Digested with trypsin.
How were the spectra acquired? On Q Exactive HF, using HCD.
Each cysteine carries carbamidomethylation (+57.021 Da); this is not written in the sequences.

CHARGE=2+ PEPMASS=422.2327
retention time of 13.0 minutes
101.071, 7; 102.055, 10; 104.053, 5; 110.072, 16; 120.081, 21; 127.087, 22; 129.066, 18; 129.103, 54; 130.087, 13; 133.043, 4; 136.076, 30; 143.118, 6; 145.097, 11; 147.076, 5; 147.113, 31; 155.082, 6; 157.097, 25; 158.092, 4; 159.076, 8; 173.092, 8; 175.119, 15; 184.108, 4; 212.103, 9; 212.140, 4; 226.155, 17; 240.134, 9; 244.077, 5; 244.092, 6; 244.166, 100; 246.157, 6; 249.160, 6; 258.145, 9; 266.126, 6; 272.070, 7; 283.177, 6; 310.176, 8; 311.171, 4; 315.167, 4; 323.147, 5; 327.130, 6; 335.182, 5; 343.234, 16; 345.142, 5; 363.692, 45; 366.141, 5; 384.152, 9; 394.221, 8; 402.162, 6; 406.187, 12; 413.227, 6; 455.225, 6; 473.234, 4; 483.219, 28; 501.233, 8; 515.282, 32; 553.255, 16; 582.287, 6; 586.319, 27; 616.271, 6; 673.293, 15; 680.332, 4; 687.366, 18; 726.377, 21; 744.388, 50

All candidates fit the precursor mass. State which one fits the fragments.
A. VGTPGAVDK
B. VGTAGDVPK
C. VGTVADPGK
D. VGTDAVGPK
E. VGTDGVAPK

B, VGTAGDVPK.

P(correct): 99%
Fragment ions:
244.166 y2
129.103 a2
744.388 y8
363.692 y8-H2O²⁺
515.282 y5
147.113 y1
483.219 b6-H2O
586.319 y6
157.097 b2
726.377 y8-H2O
687.366 y7
129.066 internal AG
226.155 y2-H2O
343.234 y3
130.087 y1-NH3
145.097 internal TA-CO
258.145 b3
240.134 b3-H2O
501.233 b6
159.076 internal GT
173.092 internal TA
101.071 internal AG-CO
155.082 internal TA-H2O
244.092 internal AGD
582.287 b7-H2O
413.227 precursor-H2O²⁺
345.142 internal TAGD
335.182 y7-H2O²⁺
311.171 b4-H2O
473.234 a6